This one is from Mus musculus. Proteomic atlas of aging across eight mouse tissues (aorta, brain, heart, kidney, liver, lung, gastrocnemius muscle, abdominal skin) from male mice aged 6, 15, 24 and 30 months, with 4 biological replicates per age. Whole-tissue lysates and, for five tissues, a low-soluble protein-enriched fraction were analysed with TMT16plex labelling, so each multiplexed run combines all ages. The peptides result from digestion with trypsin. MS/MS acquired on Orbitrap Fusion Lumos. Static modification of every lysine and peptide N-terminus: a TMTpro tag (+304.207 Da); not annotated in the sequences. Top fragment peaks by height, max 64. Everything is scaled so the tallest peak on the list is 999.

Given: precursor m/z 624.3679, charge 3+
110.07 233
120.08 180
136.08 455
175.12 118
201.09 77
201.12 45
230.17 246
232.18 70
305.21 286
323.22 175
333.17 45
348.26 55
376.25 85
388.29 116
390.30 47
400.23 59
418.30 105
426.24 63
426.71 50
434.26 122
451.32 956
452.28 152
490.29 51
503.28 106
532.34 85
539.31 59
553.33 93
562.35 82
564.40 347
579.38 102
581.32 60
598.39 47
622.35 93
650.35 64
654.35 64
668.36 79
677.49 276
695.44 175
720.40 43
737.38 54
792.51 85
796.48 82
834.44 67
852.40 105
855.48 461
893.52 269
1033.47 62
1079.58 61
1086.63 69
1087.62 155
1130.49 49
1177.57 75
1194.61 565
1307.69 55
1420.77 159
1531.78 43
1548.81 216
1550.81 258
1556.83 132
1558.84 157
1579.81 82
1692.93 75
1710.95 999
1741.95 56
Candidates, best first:
1) EFNRVEDIIK 0.99
Modified residues: only the fixed ones; Elemental formula: C72[13C]14H141N17[15N]4O24; Precursor error: +0.5 ppm; Matched intensity: 35%; Bond coverage: 7 of 9; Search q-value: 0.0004; Taxon: Mus musculus
Fragment annotation: 451.32 [y1], 564.40 [y2], 677.49 [y3], 792.51 [y4], 434.26 [b1], 581.32 [b2], 426.24 [b4++], 1079.58 [b6], 1194.61 [b7], 1307.69 [b8], 654.35 [b8++], 1420.77 [b9], 834.44 [b4-NH3], 1177.57 [b7-NH3], 553.33 [a2], 120.08 [Imm-F], 305.21 [cleaved tag]